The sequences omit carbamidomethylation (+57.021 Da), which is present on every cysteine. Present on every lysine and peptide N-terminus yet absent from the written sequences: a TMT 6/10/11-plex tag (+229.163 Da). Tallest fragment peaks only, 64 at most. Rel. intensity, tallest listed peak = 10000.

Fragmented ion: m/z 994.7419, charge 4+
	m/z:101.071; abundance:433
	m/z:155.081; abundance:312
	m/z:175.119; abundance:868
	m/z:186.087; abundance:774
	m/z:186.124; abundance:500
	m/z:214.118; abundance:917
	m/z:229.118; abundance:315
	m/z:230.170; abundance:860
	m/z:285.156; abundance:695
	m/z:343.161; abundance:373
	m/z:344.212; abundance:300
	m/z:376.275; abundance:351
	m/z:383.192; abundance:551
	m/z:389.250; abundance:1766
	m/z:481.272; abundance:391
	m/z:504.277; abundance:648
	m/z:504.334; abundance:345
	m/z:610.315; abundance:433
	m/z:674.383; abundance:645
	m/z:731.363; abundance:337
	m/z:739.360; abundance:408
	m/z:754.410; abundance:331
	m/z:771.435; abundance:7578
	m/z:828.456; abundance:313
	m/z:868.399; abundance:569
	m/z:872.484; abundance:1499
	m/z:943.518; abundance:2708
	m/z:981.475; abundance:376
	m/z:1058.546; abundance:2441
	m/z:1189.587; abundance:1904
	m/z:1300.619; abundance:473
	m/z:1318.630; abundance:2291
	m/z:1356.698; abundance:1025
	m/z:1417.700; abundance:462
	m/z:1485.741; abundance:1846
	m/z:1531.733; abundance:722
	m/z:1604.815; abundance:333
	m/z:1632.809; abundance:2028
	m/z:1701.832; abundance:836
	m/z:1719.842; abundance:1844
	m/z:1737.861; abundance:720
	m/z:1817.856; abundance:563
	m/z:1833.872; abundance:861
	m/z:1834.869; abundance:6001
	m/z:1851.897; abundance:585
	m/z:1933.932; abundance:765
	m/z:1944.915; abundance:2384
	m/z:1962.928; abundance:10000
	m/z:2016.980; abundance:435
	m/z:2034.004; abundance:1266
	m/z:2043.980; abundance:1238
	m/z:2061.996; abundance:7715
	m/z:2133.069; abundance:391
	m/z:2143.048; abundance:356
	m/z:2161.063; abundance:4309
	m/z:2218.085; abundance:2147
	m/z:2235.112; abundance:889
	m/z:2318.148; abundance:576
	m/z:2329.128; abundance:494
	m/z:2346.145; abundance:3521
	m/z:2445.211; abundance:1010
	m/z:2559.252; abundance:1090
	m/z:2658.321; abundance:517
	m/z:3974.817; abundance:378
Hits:
* NHEEEMKEFSNQVVGQ[Deamidated]VNVEMDATPGIDLTR	unlikely
* NHEEEMKEFSN[Deamidated]QVVGQVNVEMDATPGIDLTR	unlikely
* NHEEEMKEFSNQ[Deamidated]VVGQVNVEMDATPGIDLTR	unlikely
Localization is not certain.
Protein match: Keratin, type I cytoskeletal 13 (KRT13, P13646); Location: 242-272; Taxon: Homo sapiens
Peak assignments (top candidate): 101.071 [imm Q]; 155.081 [internal PG]; 175.119 [y1]; 186.124 [y3-H2O 2+]; 214.118 [internal VN]; 229.118 [internal Q[Deamidated]V]; 230.170 [whole tag]; 343.161 [internal Q[Deamidated]VN]; 344.212 [b1]; 383.192 [internal PGID]; 389.250 [y3]; 481.272 [b2]; 504.277 [y4]; 610.315 [b3]; 674.383 [y6]; 739.360 [b4]; 754.410 [y7-NH3]; 771.435 [y7]; 868.399 [b5]; 872.484 [y8]; 943.518 [y9]; 981.475 [b12 2+]; 1058.546 [y10]; 1189.587 [y11]; 1300.619 [y12-H2O]; 1318.630 [y12]; 1356.698 [b7]; 1417.700 [y13]; 1485.741 [b8]; 1531.733 [y14]; 1604.815 [a9]; 1632.809 [b9]; 1701.832 [b10-H2O]; 1719.842 [b10]; 1833.872 [b11]; 1944.915 [b12-NH3]; 2043.980 [b13-NH3]; 2318.148 [a16]; 2329.128 [b16-NH3]; 2346.145 [b16]; 2445.211 [b17]; 2559.252 [b18]; 2658.321 [b19]

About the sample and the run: Sample from Homo sapiens. Digested with trypsin. Recorded on Q Exactive HF-X. Multiply charged fragments may be listed at their singly charged m/z, since the data were charge-deconvoluted.